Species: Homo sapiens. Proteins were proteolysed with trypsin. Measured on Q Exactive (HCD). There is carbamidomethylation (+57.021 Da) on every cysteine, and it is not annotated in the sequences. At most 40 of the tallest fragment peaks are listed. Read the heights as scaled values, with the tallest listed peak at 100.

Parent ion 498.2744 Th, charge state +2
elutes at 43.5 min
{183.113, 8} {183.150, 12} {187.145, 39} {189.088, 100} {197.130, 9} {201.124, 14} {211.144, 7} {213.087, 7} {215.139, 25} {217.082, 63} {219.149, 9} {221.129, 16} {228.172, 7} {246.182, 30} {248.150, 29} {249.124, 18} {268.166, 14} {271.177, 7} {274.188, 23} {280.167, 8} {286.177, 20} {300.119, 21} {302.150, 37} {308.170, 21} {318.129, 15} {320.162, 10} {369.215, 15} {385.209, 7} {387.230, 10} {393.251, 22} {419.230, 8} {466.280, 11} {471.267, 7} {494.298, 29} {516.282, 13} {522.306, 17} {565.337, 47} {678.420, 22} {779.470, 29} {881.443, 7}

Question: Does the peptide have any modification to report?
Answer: No reportable modification.

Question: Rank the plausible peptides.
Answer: SETLATFVK
Probability correct: 99%
Also possible: none close

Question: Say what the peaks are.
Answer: y2+ = 246.18, y3+ = 393.25, y4+ = 494.30, y5+ = 565.34, y6+ = 678.42, y7+ = 779.47, b2+ = 217.08, b3+ = 318.13, y2-H2O+ = 228.17, b3-H2O+ = 300.12, a2+ = 189.09, int(TL-CO) = 187.15, int(TL-H2O) = 197.13, int(TL) = 215.14, int(TF-CO) = 221.13, int(TF) = 249.12, int(TLA-H2O) = 268.17, int(TLA) = 286.18, int(ATF-H2O) = 302.15, int(ATF) = 320.16, int(ATFV) = 419.23